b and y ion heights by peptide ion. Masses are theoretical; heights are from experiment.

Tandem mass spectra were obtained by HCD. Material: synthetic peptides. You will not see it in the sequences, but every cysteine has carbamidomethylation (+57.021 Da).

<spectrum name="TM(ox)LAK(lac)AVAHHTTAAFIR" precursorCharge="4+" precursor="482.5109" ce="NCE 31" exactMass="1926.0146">
<masses>175.119 249.090 288.203 317.167 339.700 352.686 390.224 432.239 433.212 435.271 437.739 450.899 458.754 498.257 506.309 522.623 527.283 560.318 574.798 577.346 584.975 612.336 625.322 647.854 678.393 704.365 747.912 779.441 783.431 820.417 916.500 1011.529</masses>
<heights>1.00 0.06 0.07 0.05 0.17 0.06 0.01 0.32 0.04 0.05 0.02 0.03 0.01 0.03 0.13 0.02 0.06 0.08 0.01 0.01 0.01 0.10 0.04 0.07 0.04 0.01 0.04 0.18 0.03 0.01 0.03 0.02</heights>
<assignment>"y_1" "b_2" "y_2" "b_5++" "y_6++" "b_6++" "y_7++" "y_12+++" "b_4" "y_3" "b_8++" "b_12+++" "y_8++" "b_14+++" "y_4" "y_14+++" "y_9++" "y_15+++" "b_10++" "y_5" "b_16+++" "y_11++" "b_11++" "y_12++" "y_6" "b_6" "y_13++" "y_7" "y_14++" "b_15++" "y_8" "b_9"</assignment>
</spectrum>

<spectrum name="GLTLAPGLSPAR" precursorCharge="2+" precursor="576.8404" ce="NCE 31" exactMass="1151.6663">
<masses>171.113 175.119 246.156 272.160 349.203 384.722 385.245 430.241 456.282 491.788 543.325 600.346 610.356 697.399 723.440 768.436 881.520 978.562 982.568</masses>
<heights>0.09 0.06 0.01 0.17 0.15 0.02 0.05 0.06 0.05 0.01 0.02 0.04 0.01 1.00 0.01 0.24 0.07 0.01 0.04</heights>
<assignment>"b_2" "y_1" "y_2" "b_3" "y_7++" "y_8++" "b_4" "y_4" "b_5" "y_10++" "y_5" "y_6" "b_7" "y_7" "b_8" "y_8" "y_9" "b_11" "y_10"</assignment>
</spectrum>

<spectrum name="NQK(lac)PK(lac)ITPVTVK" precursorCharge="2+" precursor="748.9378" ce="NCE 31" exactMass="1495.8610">
<masses>147.113 243.109 246.181 347.229 443.225 446.297 477.766 479.303 526.293 527.829 540.278 543.350 626.351 627.887 644.398 691.916 757.482 954.525 957.598 1051.578 1054.651 1150.647 1254.767</masses>
<heights>0.11 0.44 0.03 0.09 0.70 0.01 0.01 0.01 0.01 0.19 0.01 0.33 0.01 0.16 0.18 0.01 0.10 0.02 0.05 0.01 1.00 0.01 0.09</heights>
<assignment>"y_1" "b_2" "y_2" "y_3" "b_3" "y_4" "b_7++" "y_8++" "b_8++" "y_9++" "b_4" "y_5" "b_10++" "y_10++" "y_6" "y_11++" "y_7" "b_7" "y_8" "b_8" "y_9" "b_9" "y_10"</assignment>
</spectrum>

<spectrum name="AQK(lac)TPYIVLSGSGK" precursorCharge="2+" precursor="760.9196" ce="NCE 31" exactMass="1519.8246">
<masses>147.113 200.103 204.134 291.166 348.188 400.219 435.220 462.263 501.267 510.790 548.304 561.314 587.329 647.372 659.356 760.456 874.467 923.520 1020.572 1086.619 1121.620 1173.651 1321.736</masses>
<heights>0.11 0.35 0.08 0.05 0.07 0.58 0.25 0.01 0.18 0.02 0.25 0.07 0.01 0.30 0.02 0.12 0.01 0.07 1.00 0.01 0.34 0.01 0.24</heights>
<assignment>"y_1" "b_2" "y_2" "y_3" "y_4" "b_3" "y_5" "y_9++" "b_4" "y_10++" "y_6" "y_11++" "b_10++" "y_7" "b_12++" "y_8" "b_7" "y_9" "y_10" "b_9" "y_11" "b_10" "y_12"</assignment>
</spectrum>

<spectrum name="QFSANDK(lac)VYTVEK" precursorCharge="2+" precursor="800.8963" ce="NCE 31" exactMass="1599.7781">
<masses>147.113 276.134 276.155 363.166 375.224 432.198 434.203 476.271 481.733 527.277 548.246 584.298 639.335 663.273 727.844 738.403 863.389 938.519 962.458 1053.546 1125.521 1167.589 1238.626 1325.637 1325.658 1454.680 1472.727</masses>
<heights>0.62 0.42 0.67 0.19 0.36 0.06 0.01 0.76 0.03 0.01 0.01 0.01 1.00 0.03 0.01 0.46 0.02 0.32 0.03 0.34 0.04 0.32 0.21 0.32 0.32 0.02 0.05</heights>
<assignment>"y_1" "b_2" "y_2" "b_3" "y_3" "b_7++" "b_4" "y_4" "b_8++" "y_8++" "b_5" "y_9++" "y_5" "b_6" "b_12++" "y_6" "b_7" "y_7" "b_8" "y_8" "b_9" "y_9" "y_10" "b_11" "y_11" "b_12" "y_12"</assignment>
</spectrum>

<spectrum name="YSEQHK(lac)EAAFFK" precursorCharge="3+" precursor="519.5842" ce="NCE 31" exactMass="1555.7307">
<masses>147.113 221.128 251.103 294.181 441.250 512.287 525.274 583.324 589.304 632.286 645.263 653.825 697.341 712.366 845.379 912.483 1049.542 1116.496 1177.600</masses>
<heights>1.00 0.08 0.08 0.18 0.15 0.13 0.28 0.22 0.03 0.01 0.01 0.05 0.58 0.27 0.06 0.15 0.15 0.01 0.02</heights>
<assignment>"y_1" "y_3++" "b_2" "y_2" "y_3" "y_4" "y_8++" "y_5" "y_9++" "b_10++" "b_5" "y_10++" "y_11++" "y_6" "b_6" "y_7" "y_8" "b_9" "y_9"</assignment>
</spectrum>

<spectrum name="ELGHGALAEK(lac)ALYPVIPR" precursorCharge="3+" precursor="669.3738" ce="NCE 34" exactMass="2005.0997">
<masses>175.119 243.134 272.172 291.192 300.155 372.724 375.201 385.256 437.214 484.324 494.236 539.780 565.273 575.299 581.377 631.841 678.357 713.372 744.440 749.394 857.524 878.437 928.561 1078.553 1128.678 1149.590 1257.720 1262.674 1425.737</masses>
<heights>0.06 0.01 0.14 0.20 0.01 0.02 0.01 0.08 0.02 0.10 0.02 0.09 0.07 0.04 1.00 0.01 0.11 0.01 0.41 0.13 0.25 0.18 0.18 0.09 0.02 0.20 0.01 0.08 0.01</heights>
<assignment>"y_1" "b_2" "y_2" "y_5++" "b_3" "y_6++" "b_8++" "y_3" "b_4" "y_4" "b_5" "b_10++" "b_6" "b_11++" "y_5" "b_12++" "b_7" "b_13++" "y_6" "b_8" "y_7" "b_9" "y_8" "b_10" "y_9" "b_11" "y_10" "b_12" "b_13"</assignment>
</spectrum>

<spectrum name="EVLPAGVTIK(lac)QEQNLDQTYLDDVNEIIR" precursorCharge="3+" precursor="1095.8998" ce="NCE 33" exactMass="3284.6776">
<masses>175.119 229.118 288.203 644.373 743.441 858.468 973.495 1086.579 1249.642 1350.690 1478.749 1807.944</masses>
<heights>0.55 0.77 0.28 0.30 0.23 0.32 0.88 0.90 0.85 0.45 1.00 0.31</heights>
<assignment>"y_1" "b_2" "y_2" "y_5" "y_6" "y_7" "y_8" "y_9" "y_10" "y_11" "y_12" "b_16"</assignment>
</spectrum>

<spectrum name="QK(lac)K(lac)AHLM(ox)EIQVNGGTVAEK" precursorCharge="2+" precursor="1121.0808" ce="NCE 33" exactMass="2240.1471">
<masses>147.113 276.155 329.182 347.193 446.261 529.298 547.309 600.335 604.330 620.324 661.352 684.353 737.394 775.394 821.417 850.478 874.463 997.514 1002.521 1115.605 1126.556 1239.640 1244.648 1367.699 1391.683 1466.767 1641.827</masses>
<heights>0.38 0.29 0.49 1.00 0.47 0.30 0.18 0.13 0.17 0.13 0.46 0.11 0.32 0.64 0.09 0.28 0.38 0.11 0.24 0.19 0.13 0.18 0.18 0.13 0.17 0.16 0.09</heights>
<assignment>"y_1" "y_2" "b_2" "y_3" "y_4" "b_3" "y_5" "b_4" "y_6" "b_9++" "y_7" "b_10++" "b_5" "y_8" "y_15++" "b_6" "y_9" "b_7" "y_10" "y_11" "b_8" "b_9" "y_12" "b_10" "y_13" "b_11" "y_15"</assignment>
</spectrum>

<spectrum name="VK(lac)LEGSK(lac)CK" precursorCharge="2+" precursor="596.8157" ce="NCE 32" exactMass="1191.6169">
<masses>147.113 300.192 307.143 413.276 507.260 523.763 542.318 651.313 780.356 886.488</masses>
<heights>0.80 1.00 0.13 0.10 0.13 0.08 0.10 0.08 0.01 0.04</heights>
<assignment>"y_1" "b_2" "y_2" "b_3" "y_3" "b_8++" "b_4" "y_5" "y_6" "b_7"</assignment>
</spectrum>

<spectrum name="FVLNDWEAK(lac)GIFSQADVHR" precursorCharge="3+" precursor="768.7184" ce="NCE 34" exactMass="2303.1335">
<masses>175.119 247.144 312.178 360.228 411.246 480.238 526.273 597.310 665.349 700.868 725.369 765.389 812.401 858.429 904.420 947.455 959.469 972.964 975.457 1029.506 1072.553 1129.575 1329.691 1400.728 1529.771</masses>
<heights>0.53 0.60 0.19 0.06 0.27 0.05 0.14 0.27 0.06 0.05 0.24 0.06 0.62 0.08 0.05 0.10 1.00 0.06 0.05 0.06 0.26 0.99 0.31 0.25 0.14</heights>
<assignment>"y_1" "b_2" "y_2" "b_3" "y_3" "y_8++" "y_4" "y_5" "y_11++" "y_12++" "y_6" "y_13++" "y_7" "y_14++" "b_7" "b_16++" "y_8" "y_16++" "b_8" "y_17++" "y_9" "y_10" "y_11" "y_12" "y_13"</assignment>
</spectrum>

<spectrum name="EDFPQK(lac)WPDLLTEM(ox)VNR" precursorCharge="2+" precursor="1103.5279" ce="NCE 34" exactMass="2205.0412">
<masses>175.119 245.077 289.162 392.145 765.356 878.440 991.524 1203.604 1389.683</masses>
<heights>0.30 0.11 0.08 0.07 0.09 0.09 0.10 1.00 0.41</heights>
<assignment>"y_1" "b_2" "y_2" "b_3" "y_6" "y_7" "y_8" "y_10" "y_11"</assignment>
</spectrum>